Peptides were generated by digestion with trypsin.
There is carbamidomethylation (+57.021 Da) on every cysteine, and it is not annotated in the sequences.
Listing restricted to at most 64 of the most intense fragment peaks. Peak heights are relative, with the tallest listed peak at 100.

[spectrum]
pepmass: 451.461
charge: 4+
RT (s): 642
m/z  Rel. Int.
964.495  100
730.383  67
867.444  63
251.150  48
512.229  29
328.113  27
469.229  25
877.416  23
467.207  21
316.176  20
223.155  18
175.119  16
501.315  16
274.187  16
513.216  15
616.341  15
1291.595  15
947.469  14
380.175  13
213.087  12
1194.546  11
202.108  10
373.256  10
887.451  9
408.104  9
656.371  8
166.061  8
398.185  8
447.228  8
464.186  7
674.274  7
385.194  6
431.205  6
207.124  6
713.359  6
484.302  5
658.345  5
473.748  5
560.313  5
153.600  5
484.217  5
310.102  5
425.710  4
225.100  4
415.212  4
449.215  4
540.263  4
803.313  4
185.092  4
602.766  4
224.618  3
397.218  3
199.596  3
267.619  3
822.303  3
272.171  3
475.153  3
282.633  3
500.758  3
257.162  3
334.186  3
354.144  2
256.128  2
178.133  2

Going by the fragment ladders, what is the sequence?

Since the precursor at m/z 451.461 has charge 4+, its neutral mass is 1801.815 Da.

The y ladder begins at 19.018 (water plus a proton) and is read from the C-terminus:
y1 175.119: +156.101 = R
y2 274.187: +99.068 = V
y3 373.256: +99.069 = V
y4 501.315: +128.059 = Q
y5 616.341: +115.026 = D
y6 730.383: +114.042 = N
y7 867.444: +137.061 = H
y8 964.495: +97.051 = P
y10 1194.546: +230.051 = maybe D + D
y11 1291.595: +97.049 = P
From the final y ion to the full peptide (MH+): 511.23 = a gap of unknown composition

From the N-terminus, the b series, with one proton (1.007) as its origin:
b2 251.150: +250.143 = a gap consistent with H + L/I
b3 398.185: +147.035 = M(+15.99)
b4 512.229: +114.044 = N

Result: [gap 250.143]M[Oxidation]NP[gap 230.051]PHNDQVVR, incomplete where a mass is shown.

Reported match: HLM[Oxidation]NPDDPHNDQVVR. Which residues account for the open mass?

250.143: HL, 250.143 by calculation
230.051: DD, 230.054 by calculation
Calculated mass 1801.817 Da; observed 1801.815 Da.

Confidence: very strong, 99%
Peaks accounted for:
* 175.12 = y1
* 274.19 = y2
* 373.26 = y3
* 501.32 = y4
* 616.34 = y5
* 730.38 = y6
* 867.44 = y7
* 964.50 = y8
* 540.26 = y9²⁺
* 1194.55 = y10
* 1291.60 = y11
* 431.21 = y11³⁺
* 251.15 = b2
* 398.19 = b3
* 199.60 = b3²⁺
* 512.23 = b4
* 257.16 = y2-NH3
* 713.36 = y6-NH3
* 425.71 = y7-NH3²⁺
* 947.47 = y8-NH3
* 473.75 = y8-H2O²⁺
* 334.19 = b3-CH4SO
* 380.18 = b3-H2O
* 354.14 = b6-NH3²⁺
* 822.30 = b7-NH3
* 223.16 = a2
* 185.09 = int. PD-CO
* 213.09 = int. PD
* 328.11 = int. PDD
* 464.19 = int. DPHN